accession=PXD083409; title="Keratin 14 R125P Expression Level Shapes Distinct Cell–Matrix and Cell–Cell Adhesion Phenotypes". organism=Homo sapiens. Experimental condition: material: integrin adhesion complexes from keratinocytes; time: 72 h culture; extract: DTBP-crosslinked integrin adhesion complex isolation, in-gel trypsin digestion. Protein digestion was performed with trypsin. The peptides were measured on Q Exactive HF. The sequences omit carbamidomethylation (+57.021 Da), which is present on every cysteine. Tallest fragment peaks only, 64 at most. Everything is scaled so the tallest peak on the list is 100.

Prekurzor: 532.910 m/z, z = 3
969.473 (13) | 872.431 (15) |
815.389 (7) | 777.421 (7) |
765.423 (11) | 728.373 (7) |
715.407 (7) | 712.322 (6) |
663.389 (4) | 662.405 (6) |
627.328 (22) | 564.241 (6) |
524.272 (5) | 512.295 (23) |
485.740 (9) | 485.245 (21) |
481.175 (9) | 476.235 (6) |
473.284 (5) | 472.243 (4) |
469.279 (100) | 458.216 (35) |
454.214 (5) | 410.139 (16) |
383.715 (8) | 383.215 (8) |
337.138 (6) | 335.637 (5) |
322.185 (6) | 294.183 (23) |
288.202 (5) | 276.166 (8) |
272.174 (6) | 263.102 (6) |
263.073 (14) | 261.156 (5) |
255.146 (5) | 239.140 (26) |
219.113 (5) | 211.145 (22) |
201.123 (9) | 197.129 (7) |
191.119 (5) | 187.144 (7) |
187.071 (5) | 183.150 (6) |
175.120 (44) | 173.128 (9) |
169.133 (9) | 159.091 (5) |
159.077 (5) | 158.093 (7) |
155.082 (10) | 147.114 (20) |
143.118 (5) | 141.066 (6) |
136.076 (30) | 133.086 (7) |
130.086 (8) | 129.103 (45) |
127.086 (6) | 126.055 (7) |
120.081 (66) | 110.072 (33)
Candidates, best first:
- M[+15.9949]DFAFPGSTN[+0.9840]SLHR [99%]
Elemental formula: C69H101N19O23S
Matched intensity: 35%
Protein: Integrin beta-4 (ITGB4, P16144)
Location: 1447-1460
Organism: Homo sapiens
Measured neutral mass: 1595.708 Da
Residues the ladder does not order: M1-D2, S11-H13
Annotation:
- 175.12: y1
- 512.30: y4
- 627.33: y5
- 728.37: y6
- 815.39: y7
- 872.43: y8
- 969.47: y9
- 485.25: y9 2+
- 263.07: b2
- 410.14: b3
- 481.18: b4
- 158.09: y1-NH3
- 476.24: y9-H2O 2+
- 110.07: immonium H
- 120.08: immonium F